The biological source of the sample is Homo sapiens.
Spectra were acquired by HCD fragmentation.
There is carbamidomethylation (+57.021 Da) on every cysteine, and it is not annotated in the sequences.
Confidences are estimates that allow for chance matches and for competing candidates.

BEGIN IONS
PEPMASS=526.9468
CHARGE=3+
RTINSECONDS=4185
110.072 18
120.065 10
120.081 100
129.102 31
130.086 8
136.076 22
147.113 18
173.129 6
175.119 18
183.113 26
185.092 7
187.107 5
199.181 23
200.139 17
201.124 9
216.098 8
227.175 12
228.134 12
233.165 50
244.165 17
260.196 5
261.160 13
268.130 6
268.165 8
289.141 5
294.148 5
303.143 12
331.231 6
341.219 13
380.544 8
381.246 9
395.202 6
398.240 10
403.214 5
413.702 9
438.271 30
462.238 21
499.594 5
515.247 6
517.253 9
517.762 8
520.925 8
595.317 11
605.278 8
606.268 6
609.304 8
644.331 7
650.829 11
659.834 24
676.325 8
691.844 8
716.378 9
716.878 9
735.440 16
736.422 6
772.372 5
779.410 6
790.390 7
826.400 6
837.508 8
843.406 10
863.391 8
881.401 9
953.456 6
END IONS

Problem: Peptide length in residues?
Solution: Length: 14 residues.

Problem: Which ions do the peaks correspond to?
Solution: 147.113 [y1 +K] | 244.165 [y2 +P] | 341.219 [y3 +P] | 438.271 [y4 +P] | 735.440 [y7 +PSI] | 595.317 [y11(2+)] | 659.834 [y12(2+) +E] | 716.378 [y13(2+) +L] | 261.160 [b2 +FL] | 129.102 [y1-H2O] | 130.086 [y1-NH3] | 650.829 [y12-H2O(2+)] | 233.165 [a2] | 173.129 [internal SI-CO] | 183.113 [internal SI-H2O] | 185.092 [internal PS] | 201.124 [internal SI] | 110.072 [Imm-H] | 120.081 [Imm-F] | 716.878 [y13(2+) 13C]

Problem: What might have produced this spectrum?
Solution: FLETESHPSIPPPK
Posterior probability: 99%